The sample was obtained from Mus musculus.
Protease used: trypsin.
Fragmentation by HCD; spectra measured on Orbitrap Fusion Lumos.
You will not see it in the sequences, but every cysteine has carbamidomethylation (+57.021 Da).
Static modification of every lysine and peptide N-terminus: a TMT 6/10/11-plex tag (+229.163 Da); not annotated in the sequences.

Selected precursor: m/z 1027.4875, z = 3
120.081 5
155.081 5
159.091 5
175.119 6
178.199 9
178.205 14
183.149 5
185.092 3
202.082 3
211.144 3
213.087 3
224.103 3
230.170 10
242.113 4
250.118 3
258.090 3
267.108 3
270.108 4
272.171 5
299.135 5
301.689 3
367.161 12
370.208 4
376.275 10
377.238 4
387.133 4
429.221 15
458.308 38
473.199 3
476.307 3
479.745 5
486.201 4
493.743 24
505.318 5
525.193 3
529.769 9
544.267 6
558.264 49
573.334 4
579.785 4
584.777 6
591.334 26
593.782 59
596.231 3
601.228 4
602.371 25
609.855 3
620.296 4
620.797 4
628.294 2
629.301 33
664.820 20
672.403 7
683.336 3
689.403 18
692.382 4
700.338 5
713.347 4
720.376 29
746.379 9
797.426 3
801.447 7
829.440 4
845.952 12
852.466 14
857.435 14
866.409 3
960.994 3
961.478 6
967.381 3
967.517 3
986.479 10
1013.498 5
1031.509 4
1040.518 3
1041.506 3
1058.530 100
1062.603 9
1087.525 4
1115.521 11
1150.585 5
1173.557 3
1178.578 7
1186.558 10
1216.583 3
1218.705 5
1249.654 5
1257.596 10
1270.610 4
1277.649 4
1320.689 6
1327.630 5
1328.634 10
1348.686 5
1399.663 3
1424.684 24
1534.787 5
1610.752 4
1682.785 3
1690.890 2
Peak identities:
y1 +R: 175.119
y4 +GLL: 458.308
y5 +D: 573.334
y6 +V: 672.403
y7 +E: 801.447
y8 +C: 961.478
y9 +P: 1058.530
y9 2+: 529.769
y10 +D: 1173.557
y11 +P: 1270.610
y12 +G: 1327.630
y13 +P: 1424.684
y15 +GE: 1610.752
b1 +F: 377.238
b2 +V: 476.307
b3 +D: 591.334
b4 +E: 720.376
b5 +H: 857.435
b5 2+: 429.221
b6 +E: 986.479
b6 2+: 493.743
b7 +E: 1115.521
b7 2+: 558.264
b8 +A: 1186.558
b8 2+: 593.782
b9 +A: 1257.596
b9 2+: 629.301
b10 +A: 1328.634
b10 2+: 664.820
b11 +A: 1399.663
b11 2+: 700.338
y9-H2O: 1040.518
y9-NH3: 1041.506
b8-H2O 2+: 584.777
b9-H2O 2+: 620.296
a4: 692.382
a5: 829.440
a7: 1087.525
internal PG: 155.081
internal PD-CO: 185.092
internal PD: 213.087
internal PC: 258.090
internal EH: 267.108
internal GPD: 270.108
internal PGPD: 367.161
internal PCE: 387.133
internal PCEV: 486.201
internal EHEE: 525.193
internal PCEVD: 601.228
Imm-F: 120.081
tag ion: 230.170
b9-H2O 2+ 13C: 620.797
Candidates:
#1 FVDEHEEAAAAAGEPGPDPCEVDGLLR, probability 99%
Monoisotopic mass: 3079.4396 Da
Error: +0.4 ppm
Intensity explained: 70%
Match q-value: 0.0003
Source protein: Actin-related protein 2/3 complex subunit 5-like protein (Arpc5l, Q9D898)
Residues: 23-49
Species: Mus musculus
Order not fixed by the main ion series: G13-E14, G24-L26